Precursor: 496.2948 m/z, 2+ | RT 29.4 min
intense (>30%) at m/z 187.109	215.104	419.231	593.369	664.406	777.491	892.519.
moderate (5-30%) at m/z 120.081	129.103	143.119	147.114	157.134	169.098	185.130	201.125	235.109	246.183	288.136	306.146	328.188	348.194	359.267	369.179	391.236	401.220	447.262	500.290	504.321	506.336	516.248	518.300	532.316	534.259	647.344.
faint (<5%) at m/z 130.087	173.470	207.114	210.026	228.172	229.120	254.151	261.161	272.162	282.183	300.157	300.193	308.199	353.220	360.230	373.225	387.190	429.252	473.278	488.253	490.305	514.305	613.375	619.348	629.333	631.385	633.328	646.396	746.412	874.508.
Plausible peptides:
1. VDIASFLVK (confidence 99%)
Matched intensity: 80%
From protein: Small ribosomal subunit protein uS4 (rpsD, A0A2C9CID0)
Position in protein: 155-163
Assigned peaks: 120.081 (imm(F)) | 129.103 (y1-H2O+) | 130.087 (y1-NH3+) | 147.114 (y1+) | 157.134 (int(IA-CO)) | 185.130 (int(IA)) | 187.109 (a2+) | 201.125 (int(DI-CO)) | 207.114 (int(SF-CO)) | 215.104 (b2+) | 228.172 (y2-H2O+) | 229.120 (int(DI)) | 235.109 (int(SF)) | 246.183 (y2+) | 254.151 (int(IAS-H2O)) | 261.161 (int(FL)) | 272.162 (int(IAS)) | 288.136 (int(ASF-H2O)) | 300.157 (int(DIA)) | 300.193 (a3+) | 306.146 (int(ASF)) | 328.188 (b3+) | 348.194 (int(SFL)) | 359.267 (y3+) | 360.230 (int(FLV)) | 387.190 (int(DIAS)) | 419.231 (int(IASF)) | 447.262 (int(SFLV)) | 506.336 (y4+) | 593.369 (y5+) | 633.328 (b6+) | 646.396 (y6-H2O+) | 664.406 (y6+) | 746.412 (b7+) | 777.491 (y7+) | 874.508 (y8-H2O+) | 892.519 (y8+)

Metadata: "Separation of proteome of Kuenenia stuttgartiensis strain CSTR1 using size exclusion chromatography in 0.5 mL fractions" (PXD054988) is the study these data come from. The material is from Candidatus Kuenenia stuttgartensis. Experimental condition: run type: fraction series; strain: CSTR1; material: cell extract; extract: size exclusion fraction F4 (0.5 mL); fraction: F4. The sample was digested using trypsin. Peptides were fragmented with HCD and the spectra were recorded on Orbitrap Fusion.